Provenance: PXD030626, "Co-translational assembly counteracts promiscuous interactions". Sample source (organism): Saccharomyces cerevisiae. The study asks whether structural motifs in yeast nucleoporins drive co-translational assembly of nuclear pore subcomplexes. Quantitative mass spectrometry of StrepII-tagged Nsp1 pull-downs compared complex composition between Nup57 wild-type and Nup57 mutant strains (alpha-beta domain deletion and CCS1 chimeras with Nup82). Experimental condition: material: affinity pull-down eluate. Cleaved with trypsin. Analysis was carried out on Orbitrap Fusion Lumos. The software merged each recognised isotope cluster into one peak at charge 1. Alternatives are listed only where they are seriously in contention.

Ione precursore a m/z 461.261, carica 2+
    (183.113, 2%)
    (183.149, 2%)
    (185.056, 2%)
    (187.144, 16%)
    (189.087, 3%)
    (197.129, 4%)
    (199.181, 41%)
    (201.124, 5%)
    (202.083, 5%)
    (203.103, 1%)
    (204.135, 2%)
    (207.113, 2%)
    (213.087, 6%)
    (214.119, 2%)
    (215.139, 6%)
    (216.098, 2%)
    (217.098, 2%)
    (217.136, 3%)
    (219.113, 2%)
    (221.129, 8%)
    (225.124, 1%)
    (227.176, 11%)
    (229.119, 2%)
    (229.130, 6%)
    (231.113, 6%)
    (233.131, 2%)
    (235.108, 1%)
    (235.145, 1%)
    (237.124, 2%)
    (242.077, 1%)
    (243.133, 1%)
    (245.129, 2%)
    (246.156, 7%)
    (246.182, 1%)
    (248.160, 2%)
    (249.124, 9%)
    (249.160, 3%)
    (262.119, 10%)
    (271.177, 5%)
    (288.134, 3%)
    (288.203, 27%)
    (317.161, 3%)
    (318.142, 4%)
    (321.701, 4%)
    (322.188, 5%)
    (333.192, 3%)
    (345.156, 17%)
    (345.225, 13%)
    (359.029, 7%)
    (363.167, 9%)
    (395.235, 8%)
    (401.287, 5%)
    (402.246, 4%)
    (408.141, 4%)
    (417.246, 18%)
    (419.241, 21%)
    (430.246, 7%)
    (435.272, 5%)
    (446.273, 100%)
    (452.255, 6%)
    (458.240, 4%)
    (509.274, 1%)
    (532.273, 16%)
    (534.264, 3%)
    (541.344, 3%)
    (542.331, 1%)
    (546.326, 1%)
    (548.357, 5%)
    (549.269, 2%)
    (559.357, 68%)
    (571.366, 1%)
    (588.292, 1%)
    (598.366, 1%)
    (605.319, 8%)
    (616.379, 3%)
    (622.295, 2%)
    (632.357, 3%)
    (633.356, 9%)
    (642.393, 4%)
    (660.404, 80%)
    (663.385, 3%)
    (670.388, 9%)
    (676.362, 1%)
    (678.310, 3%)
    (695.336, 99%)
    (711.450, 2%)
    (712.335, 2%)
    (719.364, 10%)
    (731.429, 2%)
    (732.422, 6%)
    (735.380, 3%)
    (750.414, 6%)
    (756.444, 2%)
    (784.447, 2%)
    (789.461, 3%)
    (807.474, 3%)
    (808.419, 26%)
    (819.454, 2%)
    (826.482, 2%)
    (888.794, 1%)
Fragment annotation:
m/z 246.156: y2 +AR
m/z 345.225: y3 +V
m/z 446.273: y4 +T
m/z 559.357: y5 +I
m/z 660.404: y6 +T
m/z 807.474: y7 +F
m/z 262.119: b3 +GGF
m/z 363.167: b4 +T
m/z 676.362: b7 +ITV
m/z 229.130: y2-17
m/z 541.344: y5-18
m/z 542.331: y5-17
m/z 271.177: y5-18(2+)
m/z 642.393: y6-18
m/z 321.701: y6-18(2+)
m/z 789.461: y7-18
m/z 395.235: y7-18(2+)
m/z 345.156: b4-18
m/z 458.240: b5-18
m/z 452.255: p-18(2+)
m/z 183.113: internal TV-18
m/z 187.144: internal TI-28
m/z 197.129: internal TI-18
m/z 201.124: internal TV
m/z 215.139: internal TI
m/z 221.129: internal FT-28
m/z 231.113: internal FT-18
m/z 249.124: internal FT
Best match: GGFTITVAR - secure, 99%
Mods: none | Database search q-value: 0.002 | Species: Saccharomyces cerevisiae | Precursor neutral mass: 920.507 Da | Peptide ends: one end was not made by the enzyme